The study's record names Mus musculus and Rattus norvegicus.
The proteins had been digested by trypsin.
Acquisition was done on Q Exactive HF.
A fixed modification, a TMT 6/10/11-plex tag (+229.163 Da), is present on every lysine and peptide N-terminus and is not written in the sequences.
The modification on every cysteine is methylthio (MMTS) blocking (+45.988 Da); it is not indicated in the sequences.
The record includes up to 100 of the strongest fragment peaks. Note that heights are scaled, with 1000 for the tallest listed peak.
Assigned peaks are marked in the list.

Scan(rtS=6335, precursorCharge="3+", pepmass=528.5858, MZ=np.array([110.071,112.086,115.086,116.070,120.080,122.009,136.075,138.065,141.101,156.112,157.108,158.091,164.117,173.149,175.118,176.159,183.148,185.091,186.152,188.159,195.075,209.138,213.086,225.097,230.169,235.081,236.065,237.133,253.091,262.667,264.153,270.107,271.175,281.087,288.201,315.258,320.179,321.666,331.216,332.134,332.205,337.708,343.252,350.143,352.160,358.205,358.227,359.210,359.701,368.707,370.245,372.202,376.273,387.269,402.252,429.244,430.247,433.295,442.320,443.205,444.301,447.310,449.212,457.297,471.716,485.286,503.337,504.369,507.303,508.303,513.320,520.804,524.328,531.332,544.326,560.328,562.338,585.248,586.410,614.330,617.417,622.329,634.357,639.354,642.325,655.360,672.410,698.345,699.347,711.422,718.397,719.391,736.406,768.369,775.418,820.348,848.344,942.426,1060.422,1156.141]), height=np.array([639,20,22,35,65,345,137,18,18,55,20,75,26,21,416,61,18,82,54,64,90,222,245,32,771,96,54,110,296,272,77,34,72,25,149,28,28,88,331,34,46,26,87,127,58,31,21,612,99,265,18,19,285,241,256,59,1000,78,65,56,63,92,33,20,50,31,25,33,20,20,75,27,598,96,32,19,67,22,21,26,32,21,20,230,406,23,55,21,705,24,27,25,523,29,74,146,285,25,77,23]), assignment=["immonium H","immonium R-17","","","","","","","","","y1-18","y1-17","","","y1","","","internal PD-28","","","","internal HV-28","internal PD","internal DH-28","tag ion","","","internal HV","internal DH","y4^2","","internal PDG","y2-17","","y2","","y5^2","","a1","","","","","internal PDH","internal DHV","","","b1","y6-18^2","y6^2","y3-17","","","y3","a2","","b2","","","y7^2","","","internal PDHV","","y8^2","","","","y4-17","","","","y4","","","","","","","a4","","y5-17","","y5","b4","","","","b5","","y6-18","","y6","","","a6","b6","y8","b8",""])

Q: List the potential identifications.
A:
- EAPDGCPDHVLR, confident